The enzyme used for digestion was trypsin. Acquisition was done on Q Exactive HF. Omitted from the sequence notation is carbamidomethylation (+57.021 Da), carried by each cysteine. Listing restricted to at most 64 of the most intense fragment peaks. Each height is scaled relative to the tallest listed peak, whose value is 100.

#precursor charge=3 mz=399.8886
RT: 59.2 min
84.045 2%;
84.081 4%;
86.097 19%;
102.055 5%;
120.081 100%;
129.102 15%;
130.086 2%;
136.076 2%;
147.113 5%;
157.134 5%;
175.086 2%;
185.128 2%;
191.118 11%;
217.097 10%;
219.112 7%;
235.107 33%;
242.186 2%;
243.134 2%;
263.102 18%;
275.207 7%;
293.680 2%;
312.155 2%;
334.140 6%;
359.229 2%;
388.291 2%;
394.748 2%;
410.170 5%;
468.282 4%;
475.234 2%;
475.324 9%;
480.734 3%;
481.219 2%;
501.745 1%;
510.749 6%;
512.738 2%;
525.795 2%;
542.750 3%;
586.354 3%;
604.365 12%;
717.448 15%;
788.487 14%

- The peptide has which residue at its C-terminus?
  K, that is, lysine.

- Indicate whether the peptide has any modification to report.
  None to report.

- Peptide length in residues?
  A total of 10 residues.

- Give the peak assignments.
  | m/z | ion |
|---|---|
| 147.113 | y1 +K |
| 275.207 | y2 +K |
| 388.291 | y3 +L |
| 475.324 | y4 +S |
| 604.365 | y5 +E |
| 717.448 | y6 +L |
| 359.229 | y6²⁺ |
| 788.487 | y7 +A |
| 394.748 | y7²⁺ |
| 468.282 | y8²⁺ +F |
| 525.795 | y9²⁺ +D |
| 263.102 | b2 +FD |
| 410.170 | b3 +F |
| 129.102 | y1-H2O |
| 130.086 | y1-NH3 |
| 586.354 | y5-H2O |
| 293.680 | y5-H2O²⁺ |
| 235.107 | a2 |
| 157.134 | internal-AL-CO |
| 185.128 | internal-AL |
| 191.118 | internal-FA-CO |
| 219.112 | internal-FA |
| 242.186 | internal-LK |
| 243.134 | internal-LE |
| 334.140 | internal-DFA |
| 84.045 | E-H2O immonium |
| 84.081 | K-NH3 immonium |
| 86.097 | L/I immonium |
| 102.055 | E immonium |
| 120.081 | F immonium |

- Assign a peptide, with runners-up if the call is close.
  FDFALESLKK - confident, 99%

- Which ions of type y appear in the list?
  y1, y2, y3, y4, y5, y6, y7, y8 and y9.